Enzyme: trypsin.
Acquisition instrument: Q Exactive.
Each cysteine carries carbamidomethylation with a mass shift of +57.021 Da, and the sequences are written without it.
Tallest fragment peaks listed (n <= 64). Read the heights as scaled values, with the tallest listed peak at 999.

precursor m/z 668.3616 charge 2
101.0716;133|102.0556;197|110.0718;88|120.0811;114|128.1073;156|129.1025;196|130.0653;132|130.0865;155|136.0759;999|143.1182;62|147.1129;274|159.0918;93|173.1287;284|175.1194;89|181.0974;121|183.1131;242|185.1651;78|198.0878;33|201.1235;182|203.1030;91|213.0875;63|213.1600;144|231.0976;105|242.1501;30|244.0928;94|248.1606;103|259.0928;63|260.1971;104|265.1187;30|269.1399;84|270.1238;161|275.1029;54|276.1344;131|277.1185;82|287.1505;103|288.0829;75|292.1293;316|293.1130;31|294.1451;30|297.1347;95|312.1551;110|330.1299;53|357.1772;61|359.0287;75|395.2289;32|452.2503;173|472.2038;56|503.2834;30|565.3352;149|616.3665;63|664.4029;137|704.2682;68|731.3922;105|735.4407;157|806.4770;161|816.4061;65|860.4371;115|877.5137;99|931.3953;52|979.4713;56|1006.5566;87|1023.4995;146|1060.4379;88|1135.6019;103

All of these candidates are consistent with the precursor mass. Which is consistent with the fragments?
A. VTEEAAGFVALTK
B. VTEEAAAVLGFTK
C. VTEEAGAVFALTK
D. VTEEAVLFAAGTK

Option B. The number of matched b and y ions is 8 for A, 12 for B, 7 for C and 7 for D.

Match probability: 0.99
Identified fragments: 102.0556 = immonium E, 120.0811 = immonium F, 129.1025 = y1-H2O, 130.0865 = y1-NH3, 147.1129 = y1, 173.1287 = a2, 183.1131 = b2-H2O, 201.1235 = b2, 242.1501 = internal AAV, 248.1606 = y2, 312.1551 = b3-H2O, 330.1299 = internal EEA, 395.2289 = y3, 452.2503 = y4, 565.3352 = y5, 664.4029 = y6, 735.4407 = y7, 806.4770 = y8, 877.5137 = y9, 1006.5566 = y10, 1135.6019 = y11
Looks chimeric with: QWYEDLNEIK, 2+, precursor 669.32. Ions: 260.1971 = y2, 503.2834 = y4, 616.3665 = y5, 731.3922 = y6, 860.4371 = y7, 1023.4995 = y8